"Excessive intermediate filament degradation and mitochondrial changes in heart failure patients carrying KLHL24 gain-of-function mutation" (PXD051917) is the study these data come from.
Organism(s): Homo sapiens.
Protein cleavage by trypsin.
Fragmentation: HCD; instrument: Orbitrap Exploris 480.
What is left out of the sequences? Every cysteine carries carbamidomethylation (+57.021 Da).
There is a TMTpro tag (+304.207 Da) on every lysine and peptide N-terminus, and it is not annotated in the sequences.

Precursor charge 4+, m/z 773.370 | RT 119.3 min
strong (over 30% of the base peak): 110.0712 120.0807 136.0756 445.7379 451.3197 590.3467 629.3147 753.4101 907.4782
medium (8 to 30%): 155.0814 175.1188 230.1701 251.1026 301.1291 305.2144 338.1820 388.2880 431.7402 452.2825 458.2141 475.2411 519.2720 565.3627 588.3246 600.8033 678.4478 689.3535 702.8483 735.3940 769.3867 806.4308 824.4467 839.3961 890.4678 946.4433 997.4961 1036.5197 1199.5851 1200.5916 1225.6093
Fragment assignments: y1 +R (175.1188) | y2 +Y (338.1820) | y3 +H (475.2411) | y4 +I (588.3246) | y5 +F (735.3940) | y6 +A (806.4308) | y7 +T (907.4782) | y8 +E (1036.5197) | y9 +Y (1199.5851) | b3 +LGD (590.3467) | b4 +Y (753.4101) | b5 +H (890.4678) | b5++ (445.7379) | b6++ +F (519.2720) | b7 +Y (1200.5916) | b7++ (600.8033) | b8++ +G (629.3147) | b9++ +F (702.8483) | b12++ +GTD (839.3961) | b14++ +VD (946.4433) | y3-NH3 (458.2141) | int. YH (301.1291) | imm. H (110.0712) | imm. F (120.0807) | imm. Y (136.0756) | whole tag (305.2144)
Rank 1: LGDYHFYGFGTDVDYETAFIHYR [99%]
Modified residues: only the fixed ones
Chemical formula: C140[13C]7H197N31[15N]2O41
Calculated mass: 3089.4520 Da
Explained intensity: 77%
Backbone bonds with an ion: 17 of 22
Protein: Protein sel-1 homolog 1 (SEL1L, Q9UBV2)
Protein positions: 633-655
Species: Homo sapiens
Precursor neutral mass: 3089.451 Da
Order taken from the database: L1-D3, G10-D12, V13-D14
Probably co-isolated: FMADIDLDPGCTLNK, charge 3, m/z 773.41; its peaks: y1 (451.3197) | y2 (565.3627) | y3 (678.4478) | b4 (769.3867) | b6 (997.4961) | b8 (1225.6093)